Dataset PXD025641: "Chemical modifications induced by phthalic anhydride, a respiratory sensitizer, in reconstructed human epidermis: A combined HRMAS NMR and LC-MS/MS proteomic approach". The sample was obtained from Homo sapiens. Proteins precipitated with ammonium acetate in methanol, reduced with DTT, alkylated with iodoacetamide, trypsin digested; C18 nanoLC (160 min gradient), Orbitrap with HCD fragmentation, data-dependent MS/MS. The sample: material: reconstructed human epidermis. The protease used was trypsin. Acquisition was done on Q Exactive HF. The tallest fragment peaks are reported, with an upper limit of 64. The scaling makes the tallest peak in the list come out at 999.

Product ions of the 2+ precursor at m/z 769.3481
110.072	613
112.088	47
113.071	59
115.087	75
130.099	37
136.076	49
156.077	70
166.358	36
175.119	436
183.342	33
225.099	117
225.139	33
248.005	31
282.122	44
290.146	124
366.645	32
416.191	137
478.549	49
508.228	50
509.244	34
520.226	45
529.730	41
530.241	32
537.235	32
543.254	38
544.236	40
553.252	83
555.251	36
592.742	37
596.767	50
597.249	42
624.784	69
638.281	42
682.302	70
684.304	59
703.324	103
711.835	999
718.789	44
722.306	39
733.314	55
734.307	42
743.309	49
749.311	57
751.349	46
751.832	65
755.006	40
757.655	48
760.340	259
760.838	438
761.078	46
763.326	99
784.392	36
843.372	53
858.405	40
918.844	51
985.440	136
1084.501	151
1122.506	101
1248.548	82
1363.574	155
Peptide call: DGSRHPGFHQEDR (confident, 98%)
Theoretical neutral mass: 1536.6818 Da
Share of listed intensity explained: 65%
Backbone bonds with an ion: 6 of 12
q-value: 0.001
Organism: Homo sapiens
Annotation: 175.119 = y1, 290.146 = y2, 684.304 = y5, 985.440 = y8, 1122.506 = y9, 711.835 = y12^2, 416.191 = b4, 553.252 = b5, 1248.548 = b11, 624.784 = b11^2, 1363.574 = b12, 682.302 = b12^2, 703.324 = y12-17^2, 760.340 = precursor-18^2, 760.838 = precursor-17^2, 110.072 = imm(H), 112.088 = imm(R-17)